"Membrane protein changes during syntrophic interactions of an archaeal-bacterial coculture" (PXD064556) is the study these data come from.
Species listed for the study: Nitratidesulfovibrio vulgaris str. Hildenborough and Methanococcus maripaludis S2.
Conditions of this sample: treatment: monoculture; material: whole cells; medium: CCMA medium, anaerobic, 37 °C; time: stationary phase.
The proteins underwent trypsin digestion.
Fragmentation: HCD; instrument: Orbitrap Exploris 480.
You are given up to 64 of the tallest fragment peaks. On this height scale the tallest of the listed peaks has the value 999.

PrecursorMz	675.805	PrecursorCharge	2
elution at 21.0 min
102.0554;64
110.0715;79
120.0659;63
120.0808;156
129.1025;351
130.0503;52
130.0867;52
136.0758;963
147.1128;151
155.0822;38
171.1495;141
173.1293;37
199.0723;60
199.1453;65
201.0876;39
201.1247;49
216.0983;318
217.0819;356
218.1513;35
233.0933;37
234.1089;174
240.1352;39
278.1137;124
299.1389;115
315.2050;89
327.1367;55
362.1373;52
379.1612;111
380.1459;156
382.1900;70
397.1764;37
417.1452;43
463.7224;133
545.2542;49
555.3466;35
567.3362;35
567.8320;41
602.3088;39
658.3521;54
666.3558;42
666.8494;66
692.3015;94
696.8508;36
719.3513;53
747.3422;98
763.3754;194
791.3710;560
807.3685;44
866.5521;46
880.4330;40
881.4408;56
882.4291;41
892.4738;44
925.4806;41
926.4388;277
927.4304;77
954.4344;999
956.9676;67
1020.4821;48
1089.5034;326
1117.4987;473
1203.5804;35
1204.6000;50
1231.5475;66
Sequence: FGDRDTVYYNT 99%
Chemical formula: C60H83N15O21; Calculated mass: 1349.5888 Da; Intensity explained: 68%; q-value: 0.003; Species: Methanococcus maripaludis; Cleavage: one end was not made by the enzyme; Order not fixed by the main ion series: F1-T6
Peak identities:
102.06,y1-H2O
120.07,y1
120.08,F immonium
136.08,Y immonium
173.13,internal TV-CO
201.12,internal TV
216.10,y2-H2O
217.08,y2-NH3
234.11,y2
278.11,internal YN
299.14,internal YY-CO
327.14,internal YY
379.16,y3-H2O
380.15,y3-NH3
397.18,y3
692.30,b6
763.38,a7
791.37,b7
926.44,a8
954.43,b8
1089.50,a9
1117.50,b9
1231.55,b10